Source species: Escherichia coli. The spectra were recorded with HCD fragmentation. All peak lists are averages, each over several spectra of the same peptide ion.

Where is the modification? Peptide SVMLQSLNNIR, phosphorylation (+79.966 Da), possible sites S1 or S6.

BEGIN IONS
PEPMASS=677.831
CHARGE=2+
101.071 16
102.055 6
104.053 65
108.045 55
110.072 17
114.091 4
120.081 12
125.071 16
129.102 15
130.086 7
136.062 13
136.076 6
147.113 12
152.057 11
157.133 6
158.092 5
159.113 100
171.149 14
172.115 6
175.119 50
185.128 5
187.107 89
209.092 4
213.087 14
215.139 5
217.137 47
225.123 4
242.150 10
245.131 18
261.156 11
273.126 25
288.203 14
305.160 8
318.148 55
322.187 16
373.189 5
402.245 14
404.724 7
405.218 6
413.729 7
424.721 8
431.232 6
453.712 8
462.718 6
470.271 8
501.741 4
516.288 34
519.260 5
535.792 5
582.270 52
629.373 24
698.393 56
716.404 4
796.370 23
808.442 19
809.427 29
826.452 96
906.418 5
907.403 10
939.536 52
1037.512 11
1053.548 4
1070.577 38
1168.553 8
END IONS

Site: S6. Peptide: SVMLQS(ph)LNNIR. For b_2 at 187.107, b_3 at 318.148 and y_6 at 796.370, S6 gives a match and placement on S1 gives none.

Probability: 0.99
Fragment annotation: {"101.071": "Q immonium", "104.053": "M immonium", "158.092": "y_1-NH3", "159.113": "a_2", "175.119": "y_1", "187.107": "b_2", "217.137": "internal ML-CO", "242.150": "internal LQ", "245.131": "internal ML", "288.203": "y_2", "318.148": "b_3", "373.189": "internal MLQ", "402.245": "y_3", "413.729": "y_7-H3PO4++", "431.232": "b_4", "453.712": "y_7-H2O++", "462.718": "y_7++", "470.271": "y_8-H3PO4++", "516.288": "y_4", "519.260": "y_8++", "535.792": "y_9-H3PO4++", "629.373": "y_5", "698.393": "y_6-H3PO4", "796.370": "y_6", "826.452": "y_7-H3PO4", "906.418": "y_7-H2O", "907.403": "y_7-NH3", "939.536": "y_8-H3PO4", "1037.512": "y_8", "1070.577": "y_9-H3PO4", "1168.553": "y_9"}